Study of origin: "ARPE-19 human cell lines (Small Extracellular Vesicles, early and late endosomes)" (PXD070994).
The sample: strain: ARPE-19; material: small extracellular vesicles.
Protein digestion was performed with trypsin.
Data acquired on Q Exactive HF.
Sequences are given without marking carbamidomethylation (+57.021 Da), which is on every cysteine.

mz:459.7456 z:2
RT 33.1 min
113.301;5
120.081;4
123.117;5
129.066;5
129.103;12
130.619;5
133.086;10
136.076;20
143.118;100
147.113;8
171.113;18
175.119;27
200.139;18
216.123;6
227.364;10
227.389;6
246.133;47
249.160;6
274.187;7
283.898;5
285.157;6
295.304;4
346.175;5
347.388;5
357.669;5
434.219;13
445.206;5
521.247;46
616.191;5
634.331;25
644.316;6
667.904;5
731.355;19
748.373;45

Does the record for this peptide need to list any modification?
Negative.

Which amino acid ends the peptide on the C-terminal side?
R = arginine.

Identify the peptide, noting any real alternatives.
GINLSCVR (confidence 99%)

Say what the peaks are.
a2: 143.12
y4: 521.25
y6: 748.37
y1: 175.12
y5: 634.33
y6-NH3: 731.36
b2: 171.11
y3: 434.22
y2: 274.19
b3: 285.16

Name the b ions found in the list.
b2 and b3.

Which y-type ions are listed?
y1, y2, y3, y4, y5 and y6.